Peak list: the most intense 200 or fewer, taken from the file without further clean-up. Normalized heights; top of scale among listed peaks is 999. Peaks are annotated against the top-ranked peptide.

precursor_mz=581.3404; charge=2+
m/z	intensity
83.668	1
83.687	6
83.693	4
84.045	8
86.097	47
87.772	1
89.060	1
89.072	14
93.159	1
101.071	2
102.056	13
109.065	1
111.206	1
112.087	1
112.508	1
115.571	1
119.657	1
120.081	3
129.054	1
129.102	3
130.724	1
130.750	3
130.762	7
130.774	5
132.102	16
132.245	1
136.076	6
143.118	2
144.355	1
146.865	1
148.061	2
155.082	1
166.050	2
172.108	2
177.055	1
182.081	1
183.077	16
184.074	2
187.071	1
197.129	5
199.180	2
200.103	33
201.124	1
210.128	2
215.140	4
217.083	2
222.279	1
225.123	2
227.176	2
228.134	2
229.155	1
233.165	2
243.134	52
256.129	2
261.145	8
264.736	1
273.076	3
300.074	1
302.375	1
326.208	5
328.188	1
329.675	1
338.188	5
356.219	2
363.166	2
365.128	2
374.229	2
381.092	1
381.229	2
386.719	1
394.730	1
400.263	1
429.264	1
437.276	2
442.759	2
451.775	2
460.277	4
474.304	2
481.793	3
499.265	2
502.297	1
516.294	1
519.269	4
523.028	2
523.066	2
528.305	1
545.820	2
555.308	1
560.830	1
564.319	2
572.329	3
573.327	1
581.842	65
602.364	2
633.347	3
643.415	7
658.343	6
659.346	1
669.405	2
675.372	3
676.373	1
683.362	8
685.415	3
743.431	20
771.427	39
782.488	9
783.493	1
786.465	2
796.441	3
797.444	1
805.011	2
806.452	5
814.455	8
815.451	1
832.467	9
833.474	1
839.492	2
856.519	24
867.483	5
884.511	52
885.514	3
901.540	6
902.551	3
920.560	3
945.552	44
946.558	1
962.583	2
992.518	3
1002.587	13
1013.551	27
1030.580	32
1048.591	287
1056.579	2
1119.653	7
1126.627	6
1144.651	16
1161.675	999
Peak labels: 132.102 [y1] | 261.145 [y2] | 374.229 [y3] | 643.415 [y5] | 400.263 [y6^2] | 962.583 [y7] | 481.793 [y7^2] | 545.820 [y8^2] | 200.103 [b2] | 363.166 [b3] | 519.269 [b4] | 675.372 [b5] | 338.188 [b5^2] | 394.730 [b6^2] | 901.540 [b7] | 1030.580 [b8] | 243.134 [y2-H2O] | 356.219 [y3-H2O] | 782.488 [y6-NH3] | 945.552 [y7-NH3] | 183.077 [b2-NH3] | 658.343 [b5-NH3] | 329.675 [b5-NH3^2] | 771.427 [b6-NH3] | 884.511 [b7-NH3] | 442.759 [b7-NH3^2] | 1013.551 [b8-NH3] | 172.108 [a2] | 1002.587 [a8] | 572.329 [precursor-H2O^2] | 1161.675 [precursor] | 84.045 [immonium E-H2O] | 86.097 [immonium L/I] | 101.071 [immonium Q] | 102.056 [immonium E] | 112.087 [immonium R-NH3] | 136.076 [immonium Y] | 659.346 [b5-NH3 iso1] | 676.373 [b5 iso1] | 783.493 [y6-NH3 iso1] | 885.514 [b7-NH3 iso1] | 902.551 [b7 iso1] | 946.558 [y7-NH3 iso1]
First choice: AQYRRLLEL, probability 0.90
Modifications: none
Calculated mass: 1160.6666 Da
Explained intensity: 70%
Backbone bonds with an ion: 8 of 8
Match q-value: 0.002
Organism: Homo sapiens
Neutral mass: 1160.666 Da
Residues the ladder does not order: none

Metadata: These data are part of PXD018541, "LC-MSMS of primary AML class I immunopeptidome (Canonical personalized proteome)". Source species: Homo sapiens. Experimental condition: material: leukemic blasts; clinical group: acute myeloid leukemia; extract: MHC class I peptides. These are peptides measured without any protease digest. Run on Q Exactive HF.